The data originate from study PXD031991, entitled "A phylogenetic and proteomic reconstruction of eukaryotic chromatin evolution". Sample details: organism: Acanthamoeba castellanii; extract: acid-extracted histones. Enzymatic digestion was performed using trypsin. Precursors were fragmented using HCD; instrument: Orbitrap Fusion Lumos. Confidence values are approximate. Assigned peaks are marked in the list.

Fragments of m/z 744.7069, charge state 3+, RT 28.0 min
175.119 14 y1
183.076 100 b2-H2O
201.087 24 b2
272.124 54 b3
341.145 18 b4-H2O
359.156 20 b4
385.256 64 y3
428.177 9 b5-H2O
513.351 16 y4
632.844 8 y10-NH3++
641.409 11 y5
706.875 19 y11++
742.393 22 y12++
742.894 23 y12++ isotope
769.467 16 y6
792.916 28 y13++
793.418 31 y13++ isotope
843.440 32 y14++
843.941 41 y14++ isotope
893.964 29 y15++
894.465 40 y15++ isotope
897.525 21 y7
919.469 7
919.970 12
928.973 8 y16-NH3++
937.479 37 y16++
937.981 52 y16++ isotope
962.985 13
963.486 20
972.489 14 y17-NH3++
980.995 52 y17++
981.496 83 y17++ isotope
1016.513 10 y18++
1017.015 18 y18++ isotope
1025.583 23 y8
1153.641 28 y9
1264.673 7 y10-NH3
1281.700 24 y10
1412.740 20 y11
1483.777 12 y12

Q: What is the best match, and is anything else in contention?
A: [Acetyl]-SAASSTTTAMQQQQQQKPIR
Assignment confidence: 99%

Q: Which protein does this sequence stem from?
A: Methylmalonyl-CoA mutase, small subunit, C-terminus (NVIE_028640, A0A060HKU6, Nitrososphaera viennensis), residues 2 to 21.

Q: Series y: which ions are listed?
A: y1, y3, y4, y5, y6, y7, y8, y9, y10, y11, y12, y13, y14, y15, y16, y17 and y18.

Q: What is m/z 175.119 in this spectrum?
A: The ion observed at m/z 175.119 is y1. It represents the last residue (R), charge 1+.

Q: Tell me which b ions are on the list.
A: b2, b3 and b4.